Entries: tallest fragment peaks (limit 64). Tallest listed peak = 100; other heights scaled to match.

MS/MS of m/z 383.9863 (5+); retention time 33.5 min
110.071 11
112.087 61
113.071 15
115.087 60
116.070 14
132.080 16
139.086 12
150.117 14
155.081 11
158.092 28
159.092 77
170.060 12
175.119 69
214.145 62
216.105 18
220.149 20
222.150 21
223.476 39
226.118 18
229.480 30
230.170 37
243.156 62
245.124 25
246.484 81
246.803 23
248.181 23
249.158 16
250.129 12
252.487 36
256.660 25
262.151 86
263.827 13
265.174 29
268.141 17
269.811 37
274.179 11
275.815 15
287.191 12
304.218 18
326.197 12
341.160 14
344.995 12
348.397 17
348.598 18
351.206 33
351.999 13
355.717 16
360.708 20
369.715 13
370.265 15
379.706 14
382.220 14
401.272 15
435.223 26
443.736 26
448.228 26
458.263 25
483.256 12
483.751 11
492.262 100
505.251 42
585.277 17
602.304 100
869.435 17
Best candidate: [+229.1629]-GRS[+79.9663]RS[+79.9663]PQRPGWSR [high]
Calculated monoisotopic mass: 1914.8930 Da
Intensity explained: 50%
Backbone bonds with an ion: 10 of 12
Protein: Serine/arginine repetitive matrix protein 2 (SRRM2, Q9UQ35)
Order taken from the database: S3-S5
Assignments:
- y1, 175.119
- y2, 262.151
- y3, 448.228
- y4, 505.251
- y5, 602.304
- y6++, 379.706
- y7++, 443.736
- y8++, 492.262
- b1, 287.191
- b2++, 222.150
- y1-NH3, 158.092
- y2-NH3, 245.124
- y3-NH3++, 216.105
- y5-NH3, 585.277
- y7-NH3, 869.435
- y7-NH3++, 435.223
- y8-H2O++, 483.256
- y8-NH3++, 483.751
- b3-H3PO4++, 256.660
- int. PG, 155.081
- int. PQ, 226.118
- int. PGW, 341.160
- int. PQR, 382.220
- R-NH3 immonium, 112.087
- W immonium, 159.092
- intact tag, 230.170

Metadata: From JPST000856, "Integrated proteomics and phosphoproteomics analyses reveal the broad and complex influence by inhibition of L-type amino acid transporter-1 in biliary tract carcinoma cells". Origin (species): Homo sapiens. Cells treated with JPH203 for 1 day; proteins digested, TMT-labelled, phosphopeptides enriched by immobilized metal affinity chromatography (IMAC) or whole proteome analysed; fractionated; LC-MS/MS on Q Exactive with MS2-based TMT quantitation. The sample: strain: KKU-213; material: biliary tract cancer cells; extract: IMAC phosphopeptide enrichment. The proteins underwent trypsin digestion. Note that the instrument was Q Exactive.